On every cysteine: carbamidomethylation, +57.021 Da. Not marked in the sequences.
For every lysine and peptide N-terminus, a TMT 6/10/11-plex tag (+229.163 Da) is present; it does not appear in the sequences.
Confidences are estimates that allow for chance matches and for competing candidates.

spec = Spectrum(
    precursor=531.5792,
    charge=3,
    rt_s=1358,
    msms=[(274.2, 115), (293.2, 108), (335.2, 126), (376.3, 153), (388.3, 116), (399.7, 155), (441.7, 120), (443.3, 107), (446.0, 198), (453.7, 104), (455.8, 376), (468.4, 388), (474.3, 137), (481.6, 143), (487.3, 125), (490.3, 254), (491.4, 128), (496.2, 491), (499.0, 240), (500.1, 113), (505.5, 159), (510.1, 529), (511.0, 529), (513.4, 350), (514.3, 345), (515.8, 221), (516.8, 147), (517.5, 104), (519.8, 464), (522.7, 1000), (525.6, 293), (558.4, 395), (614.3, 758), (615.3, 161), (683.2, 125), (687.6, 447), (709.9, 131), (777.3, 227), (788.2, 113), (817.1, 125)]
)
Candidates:
1. ASPEYEEN(deam)MHR, 98%
Modifications: deamidation on N8; Elemental formula: C64[13C]4H102N17[15N]O24S; Mass error: +1.1 ppm; Cleavages seen: 7 of 10; From protein: Endoplasmic reticulum resident protein 27 (ERP27, Q96DN0); Protein positions: 171-181; Measured neutral mass: 1591.716 Da
Assigned peaks: {"b4": 614.3, "y5": 687.6, "y4": 558.4, "y7^2": 490.3, "b5": 777.3, "b4 isotope": 615.3, "b10^2": 709.9, "b2": 388.3, "y3": 443.3, "b6^2": 453.7}

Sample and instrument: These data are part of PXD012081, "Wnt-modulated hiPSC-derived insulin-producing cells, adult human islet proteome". Sample from Homo sapiens. Conditions of this sample: run type: fraction series; material: hiPSC-derived pancreatic endocrine cells and adult pancreatic islets (mixed in TMT pool); extract: basic pH reversed-phase peptide fraction. Digested with trypsin. MS instrument: Orbitrap Fusion | fragmentation: CID. Fragment tolerance: 0.5 m/z.